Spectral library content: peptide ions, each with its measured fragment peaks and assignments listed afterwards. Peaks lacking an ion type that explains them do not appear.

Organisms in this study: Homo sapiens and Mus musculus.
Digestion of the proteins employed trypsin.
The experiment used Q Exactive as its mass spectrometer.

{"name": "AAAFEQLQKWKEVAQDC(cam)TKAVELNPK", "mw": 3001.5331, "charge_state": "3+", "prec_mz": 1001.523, "mz": [214.119, 226.154, 244.165, 341.181, 358.206, 471.291, 600.337, 618.281, 728.374, 731.374, 786.906, 800.919, 851.428, 898.545, 922.466, 930.476, 995.840, 1072.552, 1117.045, 1136.596, 1173.610, 1202.109, 1266.625, 1274.651, 1380.197, 1473.713], "y": [285, 161, 999, 231, 165, 204, 192, 210, 166, 220, 293, 159, 240, 169, 250, 314, 949, 313, 198, 441, 234, 234, 366, 368, 536, 249], "assignment": ["b3", "y2-H2O", "y2", "y3-NH3", "y3", "y4", "y5", "b6", "y13-H2O(2+)", "b7", "y14(2+)", "b14(2+)", "y15(2+)", "y8", "b16(2+)", "y23(3+)", "prec-NH3(3+)", "y18(2+)", "b19(2+)", "y19(2+)", "b10", "b21(2+)", "b22(2+)", "y11", "b24(2+)", "y13"]}
How sure: confident, 99%